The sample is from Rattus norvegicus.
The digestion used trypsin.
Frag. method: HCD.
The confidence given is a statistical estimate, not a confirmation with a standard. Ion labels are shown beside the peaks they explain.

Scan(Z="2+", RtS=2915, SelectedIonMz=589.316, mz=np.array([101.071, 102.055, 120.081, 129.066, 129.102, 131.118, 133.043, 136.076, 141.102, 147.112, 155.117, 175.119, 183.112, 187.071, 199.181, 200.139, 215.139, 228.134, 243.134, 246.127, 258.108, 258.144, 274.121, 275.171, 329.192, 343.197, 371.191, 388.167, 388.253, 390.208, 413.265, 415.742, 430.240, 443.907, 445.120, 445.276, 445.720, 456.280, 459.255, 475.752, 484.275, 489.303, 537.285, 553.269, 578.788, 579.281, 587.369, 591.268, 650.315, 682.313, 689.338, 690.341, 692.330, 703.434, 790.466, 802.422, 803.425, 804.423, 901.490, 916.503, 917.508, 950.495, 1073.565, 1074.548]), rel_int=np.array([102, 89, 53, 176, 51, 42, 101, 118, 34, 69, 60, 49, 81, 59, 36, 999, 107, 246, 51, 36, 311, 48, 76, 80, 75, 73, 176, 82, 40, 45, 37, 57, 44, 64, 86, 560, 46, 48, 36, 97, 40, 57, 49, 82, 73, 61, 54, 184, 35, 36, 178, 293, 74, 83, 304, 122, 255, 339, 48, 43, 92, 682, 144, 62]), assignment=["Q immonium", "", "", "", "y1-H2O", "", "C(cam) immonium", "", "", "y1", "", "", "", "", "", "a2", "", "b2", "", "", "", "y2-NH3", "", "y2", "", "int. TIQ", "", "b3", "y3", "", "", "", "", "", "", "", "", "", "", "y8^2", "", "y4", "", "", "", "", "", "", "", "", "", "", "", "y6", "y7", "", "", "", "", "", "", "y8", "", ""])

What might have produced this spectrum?
NIC[Carbamidomethyl]SLTTIQK (0.99)

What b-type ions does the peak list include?
b2 and b3.

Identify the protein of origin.
WD repeat domain phosphoinositide-interacting protein 2 (Wipi2, Q6AY57), residues 314 to 323.

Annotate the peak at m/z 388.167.
For m/z 388.167, the assignment is b3: the first 3 residues (NIC), charge 1+.

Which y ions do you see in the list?
y1, y2, y3, y4, y6, y7 and y8.